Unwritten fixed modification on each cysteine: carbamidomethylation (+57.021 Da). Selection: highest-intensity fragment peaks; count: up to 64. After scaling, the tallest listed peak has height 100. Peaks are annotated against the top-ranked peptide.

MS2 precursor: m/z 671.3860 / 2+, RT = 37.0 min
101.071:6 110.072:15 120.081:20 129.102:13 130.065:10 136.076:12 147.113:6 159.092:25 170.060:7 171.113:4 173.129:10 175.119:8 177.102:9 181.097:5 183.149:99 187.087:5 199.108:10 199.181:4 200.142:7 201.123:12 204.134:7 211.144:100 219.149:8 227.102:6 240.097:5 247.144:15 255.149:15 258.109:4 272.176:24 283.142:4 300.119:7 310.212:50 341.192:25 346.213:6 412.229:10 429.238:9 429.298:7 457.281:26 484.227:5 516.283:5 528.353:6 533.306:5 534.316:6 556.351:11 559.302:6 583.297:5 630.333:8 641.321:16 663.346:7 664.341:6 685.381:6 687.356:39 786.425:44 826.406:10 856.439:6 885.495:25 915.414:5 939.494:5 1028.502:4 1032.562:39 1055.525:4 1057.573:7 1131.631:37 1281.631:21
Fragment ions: b2 at 211.144, a2 at 183.149, b3 at 310.212, y8 at 786.425, y7 at 687.356, y10 at 1032.562, y11 at 1131.631, b4 at 457.281, y3 at 341.192, y9 at 885.495, immonium F at 120.081, immonium H at 110.072, int(VF) at 247.144, y1-18 at 129.102, b5 at 556.351, y4 at 412.229, y6 at 630.333, int(VF-28) at 219.149, y2 at 204.134, y5 at 559.302, a5 at 528.353, int(VFV) at 346.213, y1 at 147.113
Candidates: {"PIVFVVGAFAHGK": "99%"}
Mods: none
Calculated mass: 1340.7605 Da
Intensity explained: 64%
Bonds covered: 11 of 12
Protein match: Ribosomal RNA small subunit methyltransferase NEP1 (EMG1, Q92979)
Residues: 195-207
Protein's organism: Homo sapiens
Neutral mass: 1340.757 Da
Order not fixed by the main ion series: P1-I2

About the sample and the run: Organism: Homo sapiens. Recorded for this sample: run type: fraction series; strain: Hep3B; material: cells; health: hepatocellular carcinoma; method: Q Exactive, data-dependent LC-MS/MS; fraction: fraction 17. Fragmented by HCD.